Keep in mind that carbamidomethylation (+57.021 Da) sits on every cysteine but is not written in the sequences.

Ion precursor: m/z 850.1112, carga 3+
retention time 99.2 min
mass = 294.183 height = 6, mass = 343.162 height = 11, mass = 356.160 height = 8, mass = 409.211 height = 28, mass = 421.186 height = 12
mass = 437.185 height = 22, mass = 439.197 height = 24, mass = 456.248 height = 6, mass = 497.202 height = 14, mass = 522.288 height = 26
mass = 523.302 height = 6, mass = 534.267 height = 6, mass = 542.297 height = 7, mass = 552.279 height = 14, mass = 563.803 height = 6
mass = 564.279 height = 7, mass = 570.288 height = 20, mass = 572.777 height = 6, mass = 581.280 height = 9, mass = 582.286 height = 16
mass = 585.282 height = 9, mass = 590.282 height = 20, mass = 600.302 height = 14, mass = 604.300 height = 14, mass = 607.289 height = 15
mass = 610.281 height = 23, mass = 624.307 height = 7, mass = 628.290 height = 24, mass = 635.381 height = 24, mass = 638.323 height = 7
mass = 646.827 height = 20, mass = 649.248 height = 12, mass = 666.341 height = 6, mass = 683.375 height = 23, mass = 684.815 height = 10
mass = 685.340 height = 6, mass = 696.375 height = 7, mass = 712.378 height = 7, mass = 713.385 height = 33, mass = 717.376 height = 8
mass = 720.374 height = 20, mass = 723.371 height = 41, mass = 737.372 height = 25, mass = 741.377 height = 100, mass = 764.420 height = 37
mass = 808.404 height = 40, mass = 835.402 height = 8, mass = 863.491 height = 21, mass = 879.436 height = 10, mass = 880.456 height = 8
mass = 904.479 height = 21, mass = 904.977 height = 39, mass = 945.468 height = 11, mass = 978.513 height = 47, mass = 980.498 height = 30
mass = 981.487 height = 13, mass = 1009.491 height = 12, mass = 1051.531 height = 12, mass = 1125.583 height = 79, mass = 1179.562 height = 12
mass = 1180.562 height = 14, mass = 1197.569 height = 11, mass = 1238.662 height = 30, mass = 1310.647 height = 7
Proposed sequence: EGVGN[Deamidated]GLIPGNSTLIFDVELLDFK
Confidence: low
Close rivals: EGVGN[Deamidated]GLIPGNSTLLFDVELLDFK (low)
The I/L forms fit the peaks equally well.
Ions assigned under the best match: y2+ +FK 294.183 | y3+ +D 409.211 | y4+ +L 522.288 | y5+ +L 635.381 | y6+ +E 764.420 | y7+ +V 863.491 | y8+ +D 978.513 | y9+ +F 1125.583 | y10+ +I 1238.662 | y16++ 904.479 | b4+ 343.162 | b7+ +N[Deamidated]GL 628.290 | b8+ +I 741.377 | b11+ +PGN 1009.491 | b13+ +ST 1197.569 | b14+ +L 1310.647 | b6-H2O+ 497.202 | b7-H2O+ 610.281 | b8-H2O+ 723.371 | b13-H2O+ 1179.562 | b13-NH3+ 1180.562 | a7+ 600.302 | a8+ 713.385 | int(PGNSTL) 570.288 | y16++ 13C 904.977

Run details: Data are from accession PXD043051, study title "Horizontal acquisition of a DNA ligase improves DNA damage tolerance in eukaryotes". The origin of the sample is Adineta vaga. Experimental condition: material: whole animal soluble protein extract. The peptides come from proteins digested with trypsin. Note that the instrument was timsTOF Pro.